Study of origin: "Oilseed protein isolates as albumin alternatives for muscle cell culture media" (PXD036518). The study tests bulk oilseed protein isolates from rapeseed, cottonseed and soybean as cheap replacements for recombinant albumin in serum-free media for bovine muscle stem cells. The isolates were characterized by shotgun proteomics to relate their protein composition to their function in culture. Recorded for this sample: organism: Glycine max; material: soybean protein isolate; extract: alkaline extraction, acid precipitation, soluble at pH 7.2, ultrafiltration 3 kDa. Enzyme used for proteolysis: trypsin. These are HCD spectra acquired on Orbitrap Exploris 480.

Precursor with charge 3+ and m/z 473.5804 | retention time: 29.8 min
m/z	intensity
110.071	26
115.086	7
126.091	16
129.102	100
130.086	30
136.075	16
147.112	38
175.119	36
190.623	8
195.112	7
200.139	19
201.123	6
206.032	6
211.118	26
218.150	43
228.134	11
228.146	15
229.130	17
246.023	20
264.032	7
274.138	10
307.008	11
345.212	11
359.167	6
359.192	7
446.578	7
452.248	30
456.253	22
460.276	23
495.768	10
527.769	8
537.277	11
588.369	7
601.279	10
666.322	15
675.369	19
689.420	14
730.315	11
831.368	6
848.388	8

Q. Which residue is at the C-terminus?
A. Lysine, written K.

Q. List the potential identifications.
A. ARPM(+15.99)EETKLEAK, confident

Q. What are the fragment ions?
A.
mz,ion
147.11,y(1) +K
218.15,y(2) +A
460.28,y(4) +LE
588.37,y(5) +K
689.42,y(6) +T
345.21,y(6)++
228.15,b(2) +AR
601.28,b(5) +PM(+15.99)E
730.32,b(6) +E
831.37,b(7) +T
129.10,y(1)-H2O
130.09,y(1)-NH3
200.14,y(2)-H2O
201.12,y(2)-NH3
211.12,b(2)-NH3
537.28,b(5)-CH4SO
666.32,b(6)-CH4SO
527.77,b(9)-H2O++
452.25,p-CH4SO+++
359.19,internal ETK

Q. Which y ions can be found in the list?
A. y1, y2, y4, y5 and y6.

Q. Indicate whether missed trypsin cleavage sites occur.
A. 1 in total, after K8.

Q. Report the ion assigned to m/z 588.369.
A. At m/z 588.369: y(5), corresponding to the last 5 residues (KLEAK), charge 1+.

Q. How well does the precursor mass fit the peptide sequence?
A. By calculation the m/z is 473.5818, which means an error of -2.9 ppm.